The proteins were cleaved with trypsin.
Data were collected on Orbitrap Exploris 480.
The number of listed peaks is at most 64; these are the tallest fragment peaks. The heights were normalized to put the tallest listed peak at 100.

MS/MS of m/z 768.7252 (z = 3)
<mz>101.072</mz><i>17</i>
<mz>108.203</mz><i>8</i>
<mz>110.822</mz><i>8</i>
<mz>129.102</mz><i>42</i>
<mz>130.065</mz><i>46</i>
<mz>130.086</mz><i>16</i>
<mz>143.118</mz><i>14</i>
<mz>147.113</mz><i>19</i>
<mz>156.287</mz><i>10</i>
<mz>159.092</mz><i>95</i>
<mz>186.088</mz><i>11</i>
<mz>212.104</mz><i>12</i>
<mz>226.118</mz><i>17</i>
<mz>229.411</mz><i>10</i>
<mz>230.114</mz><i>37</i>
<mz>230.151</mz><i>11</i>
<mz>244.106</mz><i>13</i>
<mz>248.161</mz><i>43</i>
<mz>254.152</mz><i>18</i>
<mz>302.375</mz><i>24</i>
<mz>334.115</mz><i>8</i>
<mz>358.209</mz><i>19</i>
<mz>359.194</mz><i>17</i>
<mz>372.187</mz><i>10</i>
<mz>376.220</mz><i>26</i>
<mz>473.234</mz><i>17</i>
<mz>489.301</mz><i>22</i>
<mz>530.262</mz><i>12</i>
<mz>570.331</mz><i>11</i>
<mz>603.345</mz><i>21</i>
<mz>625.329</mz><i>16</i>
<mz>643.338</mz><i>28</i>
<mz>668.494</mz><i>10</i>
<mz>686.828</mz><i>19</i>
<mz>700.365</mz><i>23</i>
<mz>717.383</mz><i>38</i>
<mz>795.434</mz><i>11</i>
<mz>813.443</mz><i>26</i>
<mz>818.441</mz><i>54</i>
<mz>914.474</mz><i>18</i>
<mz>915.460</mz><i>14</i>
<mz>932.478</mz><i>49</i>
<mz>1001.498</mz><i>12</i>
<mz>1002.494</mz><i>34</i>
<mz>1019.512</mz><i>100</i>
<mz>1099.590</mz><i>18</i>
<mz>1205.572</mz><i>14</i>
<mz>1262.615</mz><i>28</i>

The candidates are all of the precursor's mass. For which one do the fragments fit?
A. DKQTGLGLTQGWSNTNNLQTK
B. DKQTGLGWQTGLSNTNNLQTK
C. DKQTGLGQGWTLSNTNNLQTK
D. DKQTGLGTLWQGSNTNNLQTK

A, DKQTGLGLTQGWSNTNNLQTK.

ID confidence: 99%
Labelled peaks:
- y(9), 1019.51
- immonium W, 159.09
- y(7), 818.44
- y(8), 932.48
- y(2), 248.16
- y(1)-H2O, 129.10
- y(6), 717.38
- internal QT, 230.11
- y(9)-NH3, 1002.49
- y(11), 1262.62
- b(6), 643.34
- y(3), 376.22
- b(8), 813.44
- b(7), 700.37
- y(4), 489.30
- y(5), 603.35
- y(3)-H2O, 358.21
- y(1), 147.11
- y(12)-H2O++, 686.83
- y(8)-H2O, 914.47
- b(11), 1099.59
- immonium Q, 101.07
- b(2)-H2O, 226.12
- b(4), 473.23
- y(6)++, 359.19
- y(1)-NH3, 130.09
- b(6)-H2O, 625.33
- y(10), 1205.57
- y(8)-NH3, 915.46
- internal GW, 244.11
- y(9)-H2O, 1001.50
- b(5), 530.26
- internal QT-H2O, 212.10
- b(8)-H2O, 795.43
- internal QG, 186.09
- y(2)-H2O, 230.15
- b(3), 372.19